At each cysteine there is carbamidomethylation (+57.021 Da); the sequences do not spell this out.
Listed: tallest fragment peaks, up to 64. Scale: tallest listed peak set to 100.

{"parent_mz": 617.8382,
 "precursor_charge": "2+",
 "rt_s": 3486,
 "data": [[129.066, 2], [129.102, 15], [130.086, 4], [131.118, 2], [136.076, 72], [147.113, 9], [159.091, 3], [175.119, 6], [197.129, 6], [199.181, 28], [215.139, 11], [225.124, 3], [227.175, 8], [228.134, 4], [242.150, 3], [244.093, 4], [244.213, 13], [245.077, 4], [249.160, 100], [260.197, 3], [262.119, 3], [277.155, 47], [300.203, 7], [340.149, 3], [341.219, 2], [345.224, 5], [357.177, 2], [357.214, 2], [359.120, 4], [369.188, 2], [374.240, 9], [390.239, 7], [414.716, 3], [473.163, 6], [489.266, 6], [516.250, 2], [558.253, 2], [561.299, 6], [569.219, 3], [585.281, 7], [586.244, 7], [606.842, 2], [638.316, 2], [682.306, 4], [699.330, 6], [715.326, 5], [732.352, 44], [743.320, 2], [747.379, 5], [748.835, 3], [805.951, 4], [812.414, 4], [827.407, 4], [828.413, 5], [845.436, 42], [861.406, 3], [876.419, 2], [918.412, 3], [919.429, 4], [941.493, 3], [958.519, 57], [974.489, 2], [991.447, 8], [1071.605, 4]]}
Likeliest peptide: YIIINEDNLK
Probability: 0.99
PTMs: none
Molecular formula: C56H91N13O18
Annotation: 147.113 = y1 +K, 260.197 = y2 +L, 374.240 = y3 +N, 489.266 = y4 +D, 732.352 = y6 +NE, 845.436 = y7 +I, 958.519 = y8 +I, 1071.605 = y9 +I, 277.155 = b2 +YI, 390.239 = b3 +I, 129.102 = y1-H2O, 130.086 = y1-NH3, 357.214 = y3-NH3, 715.326 = y6-NH3, 828.413 = y7-NH3, 941.493 = y8-NH3, 249.160 = a2, 199.181 = int(II-CO), 227.175 = int(II), 228.134 = int(IN), 244.093 = int(NE), 245.077 = int(ED), 341.219 = int(IIN), 357.177 = int(INE), 359.120 = int(NED), 473.163 = int(NEDN), 136.076 = imm(Y)

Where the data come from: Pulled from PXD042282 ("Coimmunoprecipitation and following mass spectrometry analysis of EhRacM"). The material is from Entamoeba histolytica HM-1:IMSS. Conditions of this sample: strain: HM-1:IMSS; material: trophozoites; genotype: empty vector (pEhEx-HA mock); treatment: DSP crosslinking; medium: BIS medium; extract: anti-HA co-immunoprecipitation eluate. Proteolysis: trypsin. The peptides were measured on Orbitrap Fusion Lumos.